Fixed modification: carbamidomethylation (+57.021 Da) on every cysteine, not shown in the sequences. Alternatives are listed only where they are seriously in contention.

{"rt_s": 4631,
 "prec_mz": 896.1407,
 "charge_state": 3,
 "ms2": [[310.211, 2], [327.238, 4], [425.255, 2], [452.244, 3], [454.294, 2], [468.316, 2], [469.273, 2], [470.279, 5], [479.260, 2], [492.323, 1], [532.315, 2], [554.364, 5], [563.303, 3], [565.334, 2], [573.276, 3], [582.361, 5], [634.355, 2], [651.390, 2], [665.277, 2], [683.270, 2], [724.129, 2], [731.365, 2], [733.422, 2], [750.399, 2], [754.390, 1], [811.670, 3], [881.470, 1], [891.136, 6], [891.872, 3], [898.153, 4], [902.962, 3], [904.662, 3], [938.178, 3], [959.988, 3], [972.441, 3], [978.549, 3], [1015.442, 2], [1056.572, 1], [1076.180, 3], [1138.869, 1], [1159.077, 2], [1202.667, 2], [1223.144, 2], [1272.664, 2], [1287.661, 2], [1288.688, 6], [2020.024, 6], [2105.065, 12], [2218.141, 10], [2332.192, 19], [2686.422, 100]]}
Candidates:
- IGALNLSVNGNFSYIKNEITYIDK [90%]
Modified residues: none | Precursor mass error: -0.4 ppm | Intensity explained: 64% | Cleavages seen: 8 of 23 | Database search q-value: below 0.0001 | Order not fixed by the main ion series: I1-A3, S7-V8, G10-S13, Y14-N17, E18-K24
What each peak is: b5-NH3 452.244, b5 469.273, a6 554.364, b6-NH3 565.334, b6 582.361, b7-H2O 651.390, y7 881.470, y15²⁺ 902.962, y16²⁺ 959.988, y21²⁺ 1223.144, b13 1287.661, y18 2105.065, y19 2218.141, y20 2332.192, p 2686.422

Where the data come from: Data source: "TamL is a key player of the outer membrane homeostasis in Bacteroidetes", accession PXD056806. The sample analysed here came from Flavobacterium johnsoniae. Proteolytic enzyme: trypsin. Measured on timsTOF Pro.